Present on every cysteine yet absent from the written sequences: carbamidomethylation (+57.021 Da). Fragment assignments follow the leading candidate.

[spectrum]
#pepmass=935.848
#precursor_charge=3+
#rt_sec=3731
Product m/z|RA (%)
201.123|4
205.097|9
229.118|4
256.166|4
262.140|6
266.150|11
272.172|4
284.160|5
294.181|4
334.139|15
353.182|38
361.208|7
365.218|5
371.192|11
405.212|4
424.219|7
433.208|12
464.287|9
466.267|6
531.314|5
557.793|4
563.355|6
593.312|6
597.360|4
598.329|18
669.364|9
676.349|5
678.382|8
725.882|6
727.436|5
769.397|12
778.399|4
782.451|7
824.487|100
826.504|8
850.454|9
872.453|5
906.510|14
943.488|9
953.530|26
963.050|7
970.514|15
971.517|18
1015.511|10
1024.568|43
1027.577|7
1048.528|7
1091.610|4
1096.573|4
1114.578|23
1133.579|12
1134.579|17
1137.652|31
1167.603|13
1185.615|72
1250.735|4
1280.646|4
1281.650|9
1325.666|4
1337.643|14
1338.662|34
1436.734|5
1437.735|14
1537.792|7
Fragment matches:
ion	m/z
y2	262.140
y3	361.208
y5	531.314
y7	727.436
y8	824.487
y9	953.530
y10	1024.568
y11	1137.652
y12	1250.735
b9	1015.511
b10	1114.578
b10^2	557.793
b11	1185.615
b11^2	593.312
b15^2	778.399
b10-18	1096.573
b11-18	1167.603
b13-18^2	676.349
b14-18^2	725.882
b15-18	1537.792
int(SI)	201.123
int(DI)	229.118
int(PSV-18)	266.150
int(PSV)	284.160
int(PPV)	294.181
int(PPVA)	365.218
int(PSVS)	371.192
int(PPVAV)	464.287
int(PPVAVV)	563.355
int(PSVSIL)	597.360
Sequence: ELGPDKFDIVAPSVSILAEPPVAVVDK
Chance of being right: 90%
Formula: C129H209N29O40; Theoretical neutral mass: 2804.5212 Da; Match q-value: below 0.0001; From protein: Sulfate-binding protein (cysP, Q0K9H7)

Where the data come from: The biological source of the sample is Cupriavidus necator H16. Sample details: strain: H16 (DSM 428); genome: GCA_000009285.2; material: whole cells; setting: chemostat steady state; medium: minimal medium, ammonium limitation (fructose carbon source); dilution rate: 0.20 per hour. Proteolysis was carried out with trypsin. For these measurements the instrument was Q Exactive HF and fragmentation was done by HCD.